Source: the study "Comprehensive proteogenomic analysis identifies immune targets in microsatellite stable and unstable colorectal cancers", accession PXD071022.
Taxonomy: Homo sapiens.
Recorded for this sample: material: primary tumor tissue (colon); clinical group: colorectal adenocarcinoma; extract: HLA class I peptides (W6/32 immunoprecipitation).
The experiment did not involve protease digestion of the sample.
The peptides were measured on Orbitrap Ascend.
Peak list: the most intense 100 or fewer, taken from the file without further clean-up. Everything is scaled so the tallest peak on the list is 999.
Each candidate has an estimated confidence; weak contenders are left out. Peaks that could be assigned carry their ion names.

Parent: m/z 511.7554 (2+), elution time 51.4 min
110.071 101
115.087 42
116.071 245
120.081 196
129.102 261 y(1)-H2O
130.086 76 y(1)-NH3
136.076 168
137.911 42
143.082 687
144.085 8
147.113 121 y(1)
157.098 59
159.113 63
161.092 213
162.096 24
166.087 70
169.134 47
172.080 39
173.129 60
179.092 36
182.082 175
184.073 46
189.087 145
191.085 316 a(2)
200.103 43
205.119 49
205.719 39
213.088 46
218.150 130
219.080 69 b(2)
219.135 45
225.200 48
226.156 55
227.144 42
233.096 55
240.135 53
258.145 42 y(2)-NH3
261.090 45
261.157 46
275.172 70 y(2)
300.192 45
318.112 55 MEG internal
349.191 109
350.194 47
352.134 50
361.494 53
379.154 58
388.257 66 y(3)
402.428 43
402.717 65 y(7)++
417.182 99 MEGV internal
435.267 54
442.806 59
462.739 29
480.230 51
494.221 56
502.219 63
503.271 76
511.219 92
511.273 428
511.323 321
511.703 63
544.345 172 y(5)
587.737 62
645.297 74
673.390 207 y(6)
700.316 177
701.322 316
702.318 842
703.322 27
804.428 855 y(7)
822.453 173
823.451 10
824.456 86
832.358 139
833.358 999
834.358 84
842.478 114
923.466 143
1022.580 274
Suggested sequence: SMMEGVIQK
Match confidence: firm
Lower-ranked matches: none
Elemental formula: C42H75N11O14S2 | Share of listed intensity explained: 23% | Bond coverage: 6 of 8 | Source protein: Afadin (AFDN, P55196) | Protein positions: 672-680 | Organism: Homo sapiens | Order not fixed by the main ion series: S1-M2, G5-V6